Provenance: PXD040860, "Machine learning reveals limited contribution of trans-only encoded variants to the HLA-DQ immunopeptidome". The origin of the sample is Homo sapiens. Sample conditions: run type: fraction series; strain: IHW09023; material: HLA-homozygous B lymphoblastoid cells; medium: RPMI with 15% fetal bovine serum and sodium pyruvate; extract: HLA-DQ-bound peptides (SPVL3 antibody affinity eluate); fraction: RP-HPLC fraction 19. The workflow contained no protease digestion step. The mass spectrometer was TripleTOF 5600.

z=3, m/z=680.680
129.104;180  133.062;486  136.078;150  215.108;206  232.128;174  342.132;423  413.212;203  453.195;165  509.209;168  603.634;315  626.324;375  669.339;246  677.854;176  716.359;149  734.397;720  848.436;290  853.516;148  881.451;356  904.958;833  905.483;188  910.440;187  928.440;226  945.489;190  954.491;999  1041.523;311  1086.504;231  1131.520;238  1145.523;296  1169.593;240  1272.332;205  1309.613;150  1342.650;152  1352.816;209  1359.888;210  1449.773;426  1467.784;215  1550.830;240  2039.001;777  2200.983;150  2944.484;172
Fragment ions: 133.062 [y1] | 232.128 [y2] | 342.132 [internal-PED] | 734.397 [b14^2] | 904.958 [b17^2] | 928.440 [b9] | 945.489 [b18-H2O^2] | 954.491 [b18^2] | 1041.523 [b10] | 1449.773 [b14-H2O] | 1467.784 [b14]
Call: IPNGKSEDSIKGLQPEDVN
Match probability: 0.90
Other candidates: none close
Formula: C86H142N24O33; Calculated mass: 2039.0171 Da; Explained intensity: 42%; Bond coverage: 5 of 18; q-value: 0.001; Protein's organism: Homo sapiens; Order taken from the database: I1-S9, K11-Q14, P15-D17